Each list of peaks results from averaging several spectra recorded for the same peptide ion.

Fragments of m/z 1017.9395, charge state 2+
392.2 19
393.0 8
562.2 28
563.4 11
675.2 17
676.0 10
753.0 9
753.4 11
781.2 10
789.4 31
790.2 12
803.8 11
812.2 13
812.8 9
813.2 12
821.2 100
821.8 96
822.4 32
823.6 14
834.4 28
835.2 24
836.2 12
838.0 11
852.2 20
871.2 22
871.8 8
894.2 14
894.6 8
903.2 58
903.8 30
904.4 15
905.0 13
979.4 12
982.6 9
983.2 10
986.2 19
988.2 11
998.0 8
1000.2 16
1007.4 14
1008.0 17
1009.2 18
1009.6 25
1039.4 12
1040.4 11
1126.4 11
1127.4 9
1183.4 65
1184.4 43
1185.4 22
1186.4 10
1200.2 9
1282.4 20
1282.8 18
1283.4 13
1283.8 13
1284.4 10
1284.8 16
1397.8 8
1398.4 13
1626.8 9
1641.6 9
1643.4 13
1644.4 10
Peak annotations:
392.2 y3 +C(+57.02)GR
562.2 y5 +GI
675.2 y6 +L
1039.4 y9 +GFC(+57.02)
1126.4 y10 +S
1183.4 y11 +G
1282.4 y12 +V
1641.6 y15 +PM(+15.99)D
821.2 y15++
903.2 y16++ +Y
753.4 b6
852.2 b7 +V
1200.2 b11
1643.4 b15
1127.4 y10 iso1
1184.4 y11 iso1
1644.4 b15 iso1
Suggested sequence: TEYPM(+15.99)DVGSGFC(+57.02)LGIC(+57.02)GR
Est. probability: 99%
Also possible: -
Formula: C85H131N23O29S3 | Monoisotopic mass: 2033.8645 Da | Explained intensity: 37% | Bond coverage: 10 of 17 | Order not fixed by the main ion series: T1-E2, P4-D6, G10-F11, G14-I15, C16-R18

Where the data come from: In terms of species, the sample is from Danio rerio. Fragmentation was carried out by CID. Fragment m/z values are accurate only to about 0.5.